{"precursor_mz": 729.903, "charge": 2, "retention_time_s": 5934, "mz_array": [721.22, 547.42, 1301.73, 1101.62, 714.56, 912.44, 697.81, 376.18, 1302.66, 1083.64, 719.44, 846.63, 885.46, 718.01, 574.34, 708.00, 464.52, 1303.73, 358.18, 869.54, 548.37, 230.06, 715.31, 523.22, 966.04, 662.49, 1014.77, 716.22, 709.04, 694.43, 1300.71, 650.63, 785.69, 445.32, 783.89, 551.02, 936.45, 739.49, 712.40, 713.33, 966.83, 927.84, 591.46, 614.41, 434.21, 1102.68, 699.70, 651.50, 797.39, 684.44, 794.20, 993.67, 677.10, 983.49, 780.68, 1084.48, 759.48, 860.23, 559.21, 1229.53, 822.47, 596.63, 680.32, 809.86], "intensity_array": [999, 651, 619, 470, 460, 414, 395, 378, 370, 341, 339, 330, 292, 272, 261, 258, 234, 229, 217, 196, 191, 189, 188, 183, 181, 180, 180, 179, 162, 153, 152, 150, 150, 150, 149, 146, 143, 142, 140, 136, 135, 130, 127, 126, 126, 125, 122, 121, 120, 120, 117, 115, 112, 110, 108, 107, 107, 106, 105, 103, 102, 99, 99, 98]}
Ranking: {"[TMT6plex]-QSEFTNFK[TMT6plex]": "almost certain, 99%"}
Mods: a TMT 6/10/11-plex tag on the N-terminus and a TMT 6/10/11-plex tag on K8; Calculated monoisotopic mass: 1457.7920 Da; Backbone bonds with an ion: 6 of 7; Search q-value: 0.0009; Taxon: Homo sapiens; Measured neutral mass: 1457.791 Da
Fragment ions: y7 at 1101.62 | y1 at 376.18 | b7 at 1083.64 | y5 at 885.46 | b3 at 574.34 | b1 at 358.18 | y2 at 523.22 | b2 at 445.32 | b6 at 936.45 | y7 M+1 at 1102.68 | b7 M+1 at 1084.48 | b5 at 822.47

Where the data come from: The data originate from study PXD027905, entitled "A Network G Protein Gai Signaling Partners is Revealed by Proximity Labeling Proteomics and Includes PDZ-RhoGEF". The specimen is from Homo sapiens. For digestion, trypsin was used. Fragmentation was carried out by CID, with Orbitrap Fusion as the instrument. MS2 resolution: low (0.5 m/z tolerance).